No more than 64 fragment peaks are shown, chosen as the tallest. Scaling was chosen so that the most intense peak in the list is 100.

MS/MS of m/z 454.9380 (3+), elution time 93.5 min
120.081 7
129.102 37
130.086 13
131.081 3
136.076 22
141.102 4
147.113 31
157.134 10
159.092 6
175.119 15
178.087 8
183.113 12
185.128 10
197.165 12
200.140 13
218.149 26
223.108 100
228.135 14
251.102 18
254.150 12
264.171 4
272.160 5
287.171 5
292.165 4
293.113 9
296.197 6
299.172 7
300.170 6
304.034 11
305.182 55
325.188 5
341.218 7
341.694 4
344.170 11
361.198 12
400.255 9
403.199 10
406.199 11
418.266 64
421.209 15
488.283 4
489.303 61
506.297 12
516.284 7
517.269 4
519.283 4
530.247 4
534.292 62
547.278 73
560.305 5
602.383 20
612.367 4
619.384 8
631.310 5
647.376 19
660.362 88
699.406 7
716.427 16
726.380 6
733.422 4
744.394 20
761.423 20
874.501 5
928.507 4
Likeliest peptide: KYEILNLALSAK
Match confidence: 99%
Mods: none; Molecular formula: C63H107N15O18; Theoretical neutral mass: 1361.7919 Da; Precursor mass error: +0.2 ppm; Share of listed intensity explained: 61%; Protein's organism: Helicobacter cinaedi; Measured neutral mass: 1361.792 Da
Interpreted peaks: 147.113 = y1+ | 218.149 = y2+ | 305.182 = y3+ | 418.266 = y4+ | 489.303 = y5+ | 602.383 = y6+ | 716.427 = y7+ | 292.165 = b2+ | 421.209 = b3+ | 534.292 = b4+ | 647.376 = b5+ | 761.423 = b6+ | 874.501 = b7+ | 129.102 = y1-H2O+ | 130.086 = y1-NH3+ | 200.140 = y2-H2O+ | 287.171 = y3-H2O+ | 400.255 = y4-H2O+ | 699.406 = y7-NH3+ | 403.199 = b3-H2O+ | 516.284 = b4-H2O+ | 517.269 = b4-NH3+ | 744.394 = b6-NH3+ | 928.507 = b8-NH3+ | 264.171 = a2+ | 506.297 = a4+ | 619.384 = a5+ | 733.422 = a6+ | 157.134 = internal LA-CO | 185.128 = internal LA | 228.135 = internal LN | 254.150 = internal ALS-H2O | 272.160 = internal ALS | 293.113 = internal YE | 299.172 = internal NLA | 341.218 = internal ILN | 406.199 = internal YEI | 519.283 = internal YEIL | 136.076 = imm Y

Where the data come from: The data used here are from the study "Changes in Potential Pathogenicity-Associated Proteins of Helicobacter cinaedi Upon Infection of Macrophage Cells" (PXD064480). Sample source (organism): Helicobacter cinaedi CCUG 18818 = ATCC BAA-847. Sample conditions: strain: ATCC BAA-847. Digested with trypsin. Note that the instrument was Q Exactive HF.